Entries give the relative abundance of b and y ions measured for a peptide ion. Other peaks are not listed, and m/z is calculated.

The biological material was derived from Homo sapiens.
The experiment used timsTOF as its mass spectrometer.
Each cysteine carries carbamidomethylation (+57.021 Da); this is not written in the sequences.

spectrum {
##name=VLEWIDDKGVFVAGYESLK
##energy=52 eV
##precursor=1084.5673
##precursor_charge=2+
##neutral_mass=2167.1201
idx,m/z,INTENSITY,Ion
1,342.202,100,b3+
2,476.271,63,y4+
3,528.282,63,b4+
4,641.366,67,b5+
5,696.356,9,y6+
6,767.393,68,y7+
7,866.462,11,y8+
8,871.420,42,b7+
9,1155.604,9,b10+
}

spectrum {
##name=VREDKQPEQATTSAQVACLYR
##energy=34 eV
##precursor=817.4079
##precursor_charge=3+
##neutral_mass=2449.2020
idx,m/z,INTENSITY,Ion
1,500.246,26,b4+
2,555.781,65,b9++
3,591.299,60,b10++
4,628.341,20,b5+
5,641.823,100,b11++
6,682.334,29,y5+
7,692.347,74,b12++
8,734.864,77,y13++
9,735.863,47,b13++
10,756.400,59,b6+
11,781.403,32,y6+
12,835.411,44,b15++
13,847.912,50,y15++
14,884.945,71,b16++
15,909.461,15,y7+
16,920.463,68,b17++
17,980.498,16,y8+
18,982.495,18,b8+
19,1067.530,19,y9+
20,1110.554,7,b9+
21,1168.578,38,y10+
}

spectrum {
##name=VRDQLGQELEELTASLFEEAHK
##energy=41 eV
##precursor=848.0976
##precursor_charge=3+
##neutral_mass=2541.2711
idx,m/z,INTENSITY,Ion
1,284.172,83,y2+
2,399.217,71,b7++
3,463.738,79,b8++
4,499.262,57,b4+
5,516.261,50,y9++
6,520.280,74,b9++
7,566.785,100,y10++
8,612.346,65,b5+
9,613.294,47,y5+
10,649.323,30,b11++
11,669.368,53,b6+
12,705.865,59,b12++
13,756.389,68,b13++
14,760.362,65,y6+
15,797.426,35,b7+
16,873.446,43,y7+
17,926.469,76,b8+
18,960.479,42,y8+
19,1031.516,58,y9+
20,1039.553,55,b9+
21,1132.563,9,y10+
22,1245.647,61,y11+
23,1297.638,50,b11+
24,1410.722,30,b12+
}

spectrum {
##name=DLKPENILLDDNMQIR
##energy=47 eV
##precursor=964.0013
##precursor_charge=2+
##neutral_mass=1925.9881
idx,m/z,INTENSITY,Ion
1,416.262,60,y3+
2,454.266,53,b4+
3,583.309,29,b5+
4,661.345,100,y5+
5,697.352,29,b6+
6,776.372,86,y6+
7,891.399,90,y7+
8,1004.483,31,y8+
9,1117.567,84,y9+
10,1151.631,64,b10+
11,1230.651,81,y10+
12,1344.694,23,y11+
13,1570.789,96,y13+
}